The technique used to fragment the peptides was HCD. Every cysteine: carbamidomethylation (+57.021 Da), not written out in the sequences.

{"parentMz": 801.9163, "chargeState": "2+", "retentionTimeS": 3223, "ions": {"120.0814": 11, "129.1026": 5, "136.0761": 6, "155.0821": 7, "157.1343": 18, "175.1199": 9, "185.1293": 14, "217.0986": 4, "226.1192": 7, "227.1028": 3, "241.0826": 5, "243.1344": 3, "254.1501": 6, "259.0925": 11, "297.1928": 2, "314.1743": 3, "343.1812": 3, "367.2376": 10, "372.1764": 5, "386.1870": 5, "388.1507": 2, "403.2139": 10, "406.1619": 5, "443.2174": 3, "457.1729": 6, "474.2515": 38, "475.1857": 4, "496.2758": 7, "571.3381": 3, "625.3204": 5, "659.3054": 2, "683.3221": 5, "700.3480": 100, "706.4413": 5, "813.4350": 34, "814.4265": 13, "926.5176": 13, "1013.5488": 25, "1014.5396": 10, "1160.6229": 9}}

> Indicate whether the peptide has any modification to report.
No, there is none to report.

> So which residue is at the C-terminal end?
Arginine (R)

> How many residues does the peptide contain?
Number of residues: 14.

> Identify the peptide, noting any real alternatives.
AIEEFSIIPEAPMR
Confidence in the match: 99%
Not ruled out: none in contention

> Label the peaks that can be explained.
175.12	y1
403.21	y3
474.25	y4
700.35	y6
813.44	y7
926.52	y8
1013.55	y9
1160.62	y10
185.13	b2
314.17	b3
443.22	b4
386.19	y3-NH3
683.32	y6-NH3
659.31	b6-H2O
157.13	a2
227.10	internal PE
241.08	internal EE-H2O
243.13	internal IE
259.09	internal EE
372.18	internal IEE
388.15	internal EEF-H2O
406.16	internal EEF
120.08	immonium F

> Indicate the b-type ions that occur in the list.
b2, b3 and b4.

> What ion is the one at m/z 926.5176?
Identity of m/z 926.5176: y8 - the last 8 residues (IIPEAPMR), charge 1+.

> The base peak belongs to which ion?
You are looking at y6 at m/z 700.3480, which corresponds to the last 6 residues (PEAPMR), charge 1+.